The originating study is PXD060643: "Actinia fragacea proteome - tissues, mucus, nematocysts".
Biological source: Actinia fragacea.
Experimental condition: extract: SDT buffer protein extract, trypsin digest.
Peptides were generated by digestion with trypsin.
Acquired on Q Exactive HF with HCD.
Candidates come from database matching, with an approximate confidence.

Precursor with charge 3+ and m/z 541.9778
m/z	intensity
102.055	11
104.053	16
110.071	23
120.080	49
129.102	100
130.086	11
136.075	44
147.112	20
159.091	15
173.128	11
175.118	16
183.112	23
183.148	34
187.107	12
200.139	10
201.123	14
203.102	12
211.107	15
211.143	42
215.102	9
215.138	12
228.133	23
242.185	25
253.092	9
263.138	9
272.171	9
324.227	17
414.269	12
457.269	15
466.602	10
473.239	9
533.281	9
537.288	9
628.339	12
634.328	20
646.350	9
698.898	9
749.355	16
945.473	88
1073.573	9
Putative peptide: LNPILKPVDTFNPR - 99%
Modifications: none | Chemical formula: C75H122N20O20 | Theoretical neutral mass: 1622.9144 Da | Mass error: -1.8 ppm | Explained intensity: 38% | Precursor neutral mass: 1622.912 Da | Termini: one end was not made by the enzyme
Fragment ions: 120.080 immonium F, 175.118 y1, 200.139 a2, 211.107 b2-NH3, 228.133 b2, 272.171 y2, 324.227 int. PIL, 473.239 y8²⁺, 533.281 y4, 537.288 y9²⁺, 634.328 y5, 698.898 y12²⁺, 749.355 y6, 945.473 y8, 1073.573 y9